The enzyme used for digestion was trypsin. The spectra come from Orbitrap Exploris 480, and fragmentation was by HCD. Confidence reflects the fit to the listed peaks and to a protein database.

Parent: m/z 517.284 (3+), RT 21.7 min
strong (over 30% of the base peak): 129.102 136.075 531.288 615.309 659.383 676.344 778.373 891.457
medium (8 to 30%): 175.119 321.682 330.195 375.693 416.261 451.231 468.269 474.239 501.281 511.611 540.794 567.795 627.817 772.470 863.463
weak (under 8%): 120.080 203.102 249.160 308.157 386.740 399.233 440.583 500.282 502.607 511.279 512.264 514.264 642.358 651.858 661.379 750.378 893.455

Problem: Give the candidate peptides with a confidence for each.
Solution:
#1 TERLDYLKDQLR, 0.99

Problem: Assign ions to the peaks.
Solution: {"136.075": "imm(Y)", "175.119": "y1", "203.102": "a2", "308.157": "b5^2", "321.682": "y5-17^2", "330.195": "y5^2", "386.740": "y6^2", "399.233": "y3-17", "416.261": "y3", "440.583": "y10^3", "468.269": "y7^2", "500.282": "b4", "511.279": "parent-18^3", "511.611": "parent-17^3", "514.264": "y4-17", "531.288": "y4", "567.795": "b9^2", "615.309": "b5", "642.358": "y5-17", "651.858": "y10-17^2", "659.383": "y5", "750.378": "a6", "772.470": "y6", "778.373": "b6", "863.463": "a7", "891.457": "b7"}